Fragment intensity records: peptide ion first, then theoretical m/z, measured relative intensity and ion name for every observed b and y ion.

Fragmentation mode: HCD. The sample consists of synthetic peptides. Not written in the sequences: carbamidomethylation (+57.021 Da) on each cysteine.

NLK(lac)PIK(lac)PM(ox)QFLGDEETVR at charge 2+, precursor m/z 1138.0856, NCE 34
175.119 [1000] y1
228.134 [288] b2
274.187 [214] y2
375.235 [268] y3
428.250 [995] b3
633.320 [255] y5
805.369 [329] y7
1437.668 [274] y12

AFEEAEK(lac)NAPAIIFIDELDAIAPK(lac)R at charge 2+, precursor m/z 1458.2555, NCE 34
175.119 [333] y1
219.113 [218] b2
348.155 [169] b3
375.235 [11] y2
472.288 [1000] y3
477.198 [214] b4
543.325 [1000] y4
548.235 [177] b5
656.409 [187] y5
677.278 [211] b6
727.446 [972] y6
842.473 [247] y7
843.477 [105] y14++
877.394 [127] b7
927.522 [15] y16++
955.557 [143] y8
991.437 [86] b8
1062.474 [400] b9
1084.600 [420] y9
1199.627 [373] y10
1230.564 [24] b11
1312.711 [165] y11
1343.648 [20] b12
1459.779 [340] y12
1572.863 [323] y13
1685.947 [99] y14
1756.984 [50] y15
1854.037 [533] y16
1925.074 [91] y17

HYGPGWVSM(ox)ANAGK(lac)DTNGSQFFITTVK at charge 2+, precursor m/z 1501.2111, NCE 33
147.113 [365] y1
301.130 [560] b2
347.229 [369] y3
448.277 [1000] y4
561.361 [793] y5
698.305 [513] b6
708.429 [686] y6
797.373 [565] b7

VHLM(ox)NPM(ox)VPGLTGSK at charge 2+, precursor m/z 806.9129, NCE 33
147.113 [64] y1
234.145 [64] y2
237.135 [684] b2
291.166 [123] y3
350.219 [338] b3
392.214 [201] y4
497.254 [72] b4
501.768 [19] y10++
505.298 [22] y5
562.320 [48] y6
611.297 [72] b5
659.372 [671] y7
733.860 [22] b14++
758.441 [43] y8
855.385 [40] b7
954.454 [41] b8
1002.529 [129] y10
1116.572 [1000] y11

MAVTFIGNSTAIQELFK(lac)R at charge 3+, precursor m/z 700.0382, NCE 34
175.119 [288] y1
203.085 [431] b2
261.655 [32] y3++
302.153 [142] b3
318.197 [29] y4++
375.235 [195] y2
403.201 [76] b4
446.748 [14] y6++
503.290 [10] y7++
522.303 [593] y3
550.269 [98] b5
589.332 [7] y9++
635.388 [513] y4
663.353 [98] b6
720.375 [31] b7
764.430 [798] y5
834.418 [31] b8
892.489 [1000] y6
921.450 [28] b9
1005.573 [431] y7
1022.498 [13] b10
1076.610 [288] y8
1093.535 [26] b11
1177.658 [122] y9
1206.619 [11] b12
1264.690 [65] y10
1378.733 [30] y11
1435.754 [121] y12
1548.838 [19] y13
1695.906 [6] y14

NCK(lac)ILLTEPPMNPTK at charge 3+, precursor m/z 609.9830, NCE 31
147.113 [74] y1
173.110 [8] y3++
248.160 [13] y2
344.178 [110] y6++
345.213 [96] y3
392.705 [582] y7++
457.226 [8] y8++
459.256 [49] y4
590.297 [51] y5
687.349 [434] y6
777.434 [4] y13++
784.402 [1000] y7
913.445 [55] y8
1014.492 [46] y9
1127.577 [6] y10

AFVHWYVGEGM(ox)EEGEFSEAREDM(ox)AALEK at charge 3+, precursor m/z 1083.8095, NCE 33
147.113 [319] y1
219.113 [277] b2
276.155 [267] y2
318.181 [63] b3
389.239 [291] y3
455.240 [1000] b4
460.277 [189] y4
531.314 [98] y5
575.282 [43] y10++
641.319 [656] b5
678.349 [145] y6
756.854 [48] y13++
804.383 [497] b6
849.886 [43] y15++
903.451 [344] b7
914.407 [60] y16++
960.473 [71] b8
1080.957 [79] y19++
1089.515 [117] b9
1146.537 [76] b10
1149.557 [67] y10
1173.989 [136] y21++
1223.523 [107] y22++
1305.055 [155] y23++
1365.631 [51] y12
1398.094 [55] y24++
1512.700 [51] y13
1698.764 [52] y15

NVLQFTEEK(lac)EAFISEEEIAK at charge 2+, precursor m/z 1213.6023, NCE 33
147.113 [242] y1
214.119 [1000] b2
218.150 [311] y2
327.203 [348] b3
455.261 [320] b4
460.277 [209] y4
589.319 [205] y5
805.394 [547] y7

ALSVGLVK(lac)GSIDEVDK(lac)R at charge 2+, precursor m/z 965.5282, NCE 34
175.119 [172] y1
185.128 [120] b2
272.160 [158] b3
371.229 [24] b4
375.235 [668] y2
428.250 [114] b5
490.262 [91] y3
541.334 [66] b6
589.330 [94] y4
718.373 [212] y5
833.400 [150] y6
946.484 [103] y7
1033.516 [168] y8
1090.537 [1000] y9
1290.654 [861] y10
1389.722 [433] y11
1502.806 [105] y12
1559.828 [291] y13

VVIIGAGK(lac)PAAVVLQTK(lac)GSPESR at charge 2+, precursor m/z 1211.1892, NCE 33
175.119 [27] y1
199.144 [219] b2
262.151 [60] y2
312.228 [207] b3
425.312 [25] b4
482.334 [22] b5
488.246 [124] y4
553.371 [33] b6
575.278 [37] y5
610.392 [32] b7
632.300 [91] y6
806.439 [15] y15++
810.508 [57] b8
832.416 [68] y7
933.464 [105] y8
1061.522 [91] y9
1174.606 [114] y10
1273.675 [150] y11
1372.743 [105] y12
1443.780 [77] y13
1514.817 [38] y14
1611.870 [1000] y15
1811.986 [49] y16
1869.008 [74] y17
1940.045 [28] y18
1997.066 [64] y19

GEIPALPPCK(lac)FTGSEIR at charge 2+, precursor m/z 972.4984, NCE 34
175.119 [1000] y1
187.071 [212] b2
288.203 [416] y2
300.155 [312] b3
397.208 [112] b4
468.245 [552] b5
581.329 [157] b6
662.347 [120] y6
809.415 [206] y7